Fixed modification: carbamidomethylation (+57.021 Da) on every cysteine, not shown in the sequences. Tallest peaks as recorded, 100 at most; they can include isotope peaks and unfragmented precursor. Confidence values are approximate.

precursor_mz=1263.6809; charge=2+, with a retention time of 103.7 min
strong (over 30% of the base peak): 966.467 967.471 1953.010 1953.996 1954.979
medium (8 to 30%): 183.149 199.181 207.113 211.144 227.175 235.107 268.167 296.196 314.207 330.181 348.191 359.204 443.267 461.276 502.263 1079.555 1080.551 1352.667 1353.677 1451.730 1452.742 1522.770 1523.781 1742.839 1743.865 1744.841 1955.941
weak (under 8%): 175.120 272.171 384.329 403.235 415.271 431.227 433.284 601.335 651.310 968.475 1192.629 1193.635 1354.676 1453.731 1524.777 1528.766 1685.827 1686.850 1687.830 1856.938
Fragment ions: 175.120 [y1], 183.149 [internal LP-CO], 199.181 [a2], 207.113 [internal SF-CO], 211.144 [internal LP], 227.175 [b2], 235.107 [internal SF], 268.167 [internal PLG], 272.171 [y2], 296.196 [b3-H2O], 314.207 [b3], 330.181 [internal ISF-H2O], 348.191 [internal ISF], 359.204 [y3], 431.227 [internal PLGY], 433.284 [a4], 443.267 [b4-H2O], 461.276 [b4], 502.263 [internal PLGYA], 601.335 [internal PLGYAV], 651.310 [y5], 966.467 [y8], 967.471 [y8 isotope], 968.475 [y8 2nd isotope], 1079.555 [y9], 1080.551 [y9 isotope], 1192.629 [y10], 1193.635 [y10 isotope], 1352.667 [y11], 1353.677 [y11 isotope], 1354.676 [y11 2nd isotope], 1451.730 [y12], 1452.742 [y12 isotope], 1522.770 [y13], 1523.781 [y13 isotope], 1524.777 [y13 2nd isotope], 1685.827 [y14], 1742.839 [y15], 1953.010 [y17]
Proposed peptide: IISFLPLGYAVCLLPFAYESPR - high
Elemental formula: C122H184N26O30S | Calculated mass: 2525.3392 Da | Explained intensity: 72% | Order taken from the database: P6-L7, P15-A17, Y18-E19

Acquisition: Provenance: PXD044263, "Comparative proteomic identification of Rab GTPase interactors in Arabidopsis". Organism of origin: Arabidopsis thaliana. Sample conditions: strain: Col-0; material: roots; treatment: naphthyl acetic acid; dose: 5 µM; time: 3 days after treatment (17 days growth); medium: 0.3x Murashige and Skoog, 1% sucrose, liquid; extract: anti-GFP co-immunoprecipitation of crosslinked microsomes. Proteins were proteolysed with trypsin. Acquisition instrument: Q Exactive.